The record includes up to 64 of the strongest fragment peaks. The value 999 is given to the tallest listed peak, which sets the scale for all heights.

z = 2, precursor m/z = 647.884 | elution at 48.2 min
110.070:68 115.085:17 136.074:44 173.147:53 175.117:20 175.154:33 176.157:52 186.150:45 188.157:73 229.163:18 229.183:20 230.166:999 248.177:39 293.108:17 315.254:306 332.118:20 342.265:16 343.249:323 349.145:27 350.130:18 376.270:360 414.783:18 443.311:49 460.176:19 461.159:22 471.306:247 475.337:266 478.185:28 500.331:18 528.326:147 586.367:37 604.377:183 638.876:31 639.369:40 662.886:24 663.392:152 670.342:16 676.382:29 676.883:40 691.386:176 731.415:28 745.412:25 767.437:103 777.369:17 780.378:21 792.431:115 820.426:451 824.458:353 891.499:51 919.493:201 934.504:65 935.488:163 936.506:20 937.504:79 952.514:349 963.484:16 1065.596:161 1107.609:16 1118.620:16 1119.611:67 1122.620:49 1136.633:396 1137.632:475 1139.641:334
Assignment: (+229.16)-IQGYEVK(+229.16)
Confidence in the match: 99%
Modified residues: a TMT 6/10/11-plex tag on the N-terminus and a TMT 6/10/11-plex tag on K7
Chemical formula: C54[13C]8H101N11[15N]2O16
Theoretical neutral mass: 1293.7698 Da
Explained intensity: 69%
Protein: Contactin-4 (Cntn4, Q69Z26)
Ions assigned: y1 (376.270); y2 (475.337); y3 (604.377); y4 (767.437); y5 (824.458); y6 (952.514); b1 (343.249); b2 (471.306); b3 (528.326); b4 (691.386); b5 (820.426); b6 (919.493); y3-H2O (586.367); y6-H2O (934.504); y6-NH3 (935.488); a1 (315.254); a2 (443.311); a3 (500.331); a4 (663.392); a5 (792.431); a6 (891.499); parent-H2O^2 (638.876); parent-NH3^2 (639.369); int YE (293.108); int GYE-H2O (332.118); int QGY (349.145); int GYE (350.130); int QGYE (478.185); immonium Y (136.074); intact tag (230.166)

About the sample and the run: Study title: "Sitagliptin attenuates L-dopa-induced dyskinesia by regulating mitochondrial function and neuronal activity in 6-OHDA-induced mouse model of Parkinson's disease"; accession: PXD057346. This one is from Mus musculus. Sample conditions: run type: fraction series; material: striatum; mixed conditions: vehicle + L-dopa and sitagliptin + L-dopa; fraction: fraction 01. Protein digestion was performed with trypsin. Acquired on Orbitrap Exploris 240 with HCD.